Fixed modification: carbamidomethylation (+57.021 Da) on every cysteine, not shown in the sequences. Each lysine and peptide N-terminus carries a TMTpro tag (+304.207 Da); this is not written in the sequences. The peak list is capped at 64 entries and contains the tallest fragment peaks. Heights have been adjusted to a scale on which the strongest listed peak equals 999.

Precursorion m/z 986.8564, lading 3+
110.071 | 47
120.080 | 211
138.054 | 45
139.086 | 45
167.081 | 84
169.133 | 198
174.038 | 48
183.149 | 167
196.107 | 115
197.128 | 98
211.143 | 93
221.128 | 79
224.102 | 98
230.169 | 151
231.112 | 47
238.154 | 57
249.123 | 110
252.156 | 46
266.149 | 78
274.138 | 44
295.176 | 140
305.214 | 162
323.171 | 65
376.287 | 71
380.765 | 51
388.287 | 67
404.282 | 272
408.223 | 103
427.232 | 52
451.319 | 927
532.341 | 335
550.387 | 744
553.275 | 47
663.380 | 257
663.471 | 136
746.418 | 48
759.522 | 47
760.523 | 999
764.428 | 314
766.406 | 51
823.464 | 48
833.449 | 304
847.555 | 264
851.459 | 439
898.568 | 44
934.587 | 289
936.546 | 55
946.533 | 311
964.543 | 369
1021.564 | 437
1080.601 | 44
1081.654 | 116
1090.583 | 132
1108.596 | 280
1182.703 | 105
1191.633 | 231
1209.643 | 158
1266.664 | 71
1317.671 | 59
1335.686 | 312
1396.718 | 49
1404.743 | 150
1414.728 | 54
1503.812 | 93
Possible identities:
* VQMTSLGSTGS(ph)PVFTFSSPIVK (99%)
Mods: phosphorylation on S11
Monoisotopic mass: 2957.5470 Da
Explained intensity: 83%
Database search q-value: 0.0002
From protein: Nuclear pore complex protein Nup153 (Nup153, E9Q3G8)
Residues: 510-531
Organism: Mus musculus
Stretches of unproven order: S11-F14
Fragment matches: 760.523 -> y4; 451.319 -> y1; 550.387 -> y2; 851.459 -> b5; 1021.564 -> b7; 964.543 -> b6; 532.341 -> b2; 764.428 -> b4; 1335.686 -> b11-98; 946.533 -> b6-18; 833.449 -> b5-18; 934.587 -> y6; 1108.596 -> b8; 404.282 -> b1; 847.555 -> y5; 663.380 -> b3; 1191.633 -> b9-18; 120.080 -> imm(F); 169.133 -> int(PV-28); 183.149 -> int(PI-28); 305.214 -> intact tag; 1209.643 -> b9; 663.471 -> y3; 1090.583 -> b8-18; 1081.654 -> y7; 249.123 -> int(FT); 1182.703 -> y8; 197.128 -> int(PV); 211.143 -> int(PI); 221.128 -> int(FT-28); 376.287 -> a1; 1266.664 -> b10; 936.546 -> a6; 380.765 -> y4^2; 823.464 -> a5; 746.418 -> b4-18; 231.112 -> int(FT-18); 1080.601 -> a8

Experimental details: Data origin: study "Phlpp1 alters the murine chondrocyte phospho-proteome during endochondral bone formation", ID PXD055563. This one is from Mus musculus. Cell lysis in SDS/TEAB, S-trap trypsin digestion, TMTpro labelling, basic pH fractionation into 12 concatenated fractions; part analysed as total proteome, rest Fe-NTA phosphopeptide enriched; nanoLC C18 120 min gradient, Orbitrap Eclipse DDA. Sample details: material: chondrocytes; extract: phosphopeptide enriched (Fe-NTA); fraction: 01. The proteins underwent trypsin digestion.